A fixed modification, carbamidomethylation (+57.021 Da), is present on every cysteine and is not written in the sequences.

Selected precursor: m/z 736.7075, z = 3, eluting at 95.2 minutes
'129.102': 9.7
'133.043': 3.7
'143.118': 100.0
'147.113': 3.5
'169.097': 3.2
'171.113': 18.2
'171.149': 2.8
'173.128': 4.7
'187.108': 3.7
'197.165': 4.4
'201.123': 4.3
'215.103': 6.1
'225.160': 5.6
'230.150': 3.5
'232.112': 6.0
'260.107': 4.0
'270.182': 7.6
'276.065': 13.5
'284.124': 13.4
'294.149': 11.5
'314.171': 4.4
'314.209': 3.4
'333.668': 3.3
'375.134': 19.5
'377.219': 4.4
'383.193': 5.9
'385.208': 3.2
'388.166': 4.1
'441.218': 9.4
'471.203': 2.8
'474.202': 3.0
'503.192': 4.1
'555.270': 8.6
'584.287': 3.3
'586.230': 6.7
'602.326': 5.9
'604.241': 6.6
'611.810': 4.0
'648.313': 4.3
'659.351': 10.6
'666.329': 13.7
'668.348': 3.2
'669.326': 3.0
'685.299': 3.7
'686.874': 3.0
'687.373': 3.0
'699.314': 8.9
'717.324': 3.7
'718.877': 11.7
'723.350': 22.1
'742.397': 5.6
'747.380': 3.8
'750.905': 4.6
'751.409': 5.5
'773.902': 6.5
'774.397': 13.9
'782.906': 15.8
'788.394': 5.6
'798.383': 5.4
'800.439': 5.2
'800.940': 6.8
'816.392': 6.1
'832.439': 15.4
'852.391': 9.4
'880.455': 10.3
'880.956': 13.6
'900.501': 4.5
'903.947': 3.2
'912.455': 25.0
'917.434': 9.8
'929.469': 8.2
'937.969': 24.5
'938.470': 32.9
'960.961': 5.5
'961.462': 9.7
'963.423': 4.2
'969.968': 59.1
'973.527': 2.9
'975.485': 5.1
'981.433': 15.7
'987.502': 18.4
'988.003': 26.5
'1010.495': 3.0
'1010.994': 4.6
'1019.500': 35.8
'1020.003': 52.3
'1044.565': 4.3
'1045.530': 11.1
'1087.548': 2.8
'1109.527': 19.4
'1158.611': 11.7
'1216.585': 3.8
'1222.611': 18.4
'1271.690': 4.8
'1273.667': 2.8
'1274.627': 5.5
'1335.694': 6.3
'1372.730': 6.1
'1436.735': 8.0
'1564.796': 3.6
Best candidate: GIVDCVQTIIKEEGPGAFM[Oxidation]K
P(correct): 99%
Modifications: oxidation on M19; Formula: C96H158N24O31S2; Theoretical neutral mass: 2207.0966 Da; Mass error: +1.8 ppm; Cleavages seen: 16 of 19; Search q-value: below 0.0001; Protein match: S-adenosylmethionine carrier 1 (KIW84_071365, A0A9D4ZUQ4); Residues: 260-279
Marked peaks: 129.10: y1-H2O, 133.04: C(cam) immonium, 143.12: a2, 147.11: y1, 171.11: b2, 187.11: int VD-CO, 215.10: int VD, 230.15: y2-CH4SO, 232.11: int CV-CO, 260.11: int CV, 270.18: b3, 276.07: int DC, 284.12: int EGP, 294.15: y2, 333.67: y6^2, 375.13: int VDC, 377.22: y3-CH4SO, 385.21: b4, 388.17: int CVQ, 441.22: y3, 474.20: int VDCV, 503.19: int DCVQ, 555.27: y10^2, 602.33: y6-CH4SO, 611.81: y11^2, 659.35: y12-H2O^2, 666.33: y6, 668.35: y12^2, 686.87: y13-CH4SO^2, 687.37: y13-CH4SO^2 13C, 718.88: y13^2, 723.35: y7, 750.91: y14-CH4SO^2, 751.41: y14-CH4SO^2 13C, 773.90: y14-H2O^2, 774.40: y14-NH3^2, 782.91: y14^2, 788.39: y8-CH4SO, 800.44: y15-CH4SO^2, 800.94: y15-CH4SO^2 13C, 832.44: y15^2, 852.39: y8, 880.46: y16-CH4SO^2, 880.96: y16-CH4SO^2 13C, 903.95: y16-NH3^2, 912.46: y16^2, 917.43: y9-CH4SO, 937.97: y17-CH4SO^2, 938.47: y17-CH4SO^2 13C, 960.96: y17-H2O^2, 961.46: y17-NH3^2, 963.42: y9-H2O, 969.97: y17^2, 981.43: y9, 987.50: y18-CH4SO^2, 988.00: y18-CH4SO^2 13C, 1010.50: y18-H2O^2, 1010.99: y18-NH3^2, 1019.50: y18^2, 1020.00: y18^2 13C, 1045.53: y10-CH4SO, 1109.53: y10, 1158.61: y11-CH4SO, 1222.61: y11, 1335.69: y12, 1436.74: y13, 1564.80: y14

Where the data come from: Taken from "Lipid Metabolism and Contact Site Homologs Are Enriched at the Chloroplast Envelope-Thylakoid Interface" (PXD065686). In terms of species, the sample is from Lathyrus oleraceus. Enzyme used for proteolysis: trypsin. Instrument for these spectra: Orbitrap Eclipse.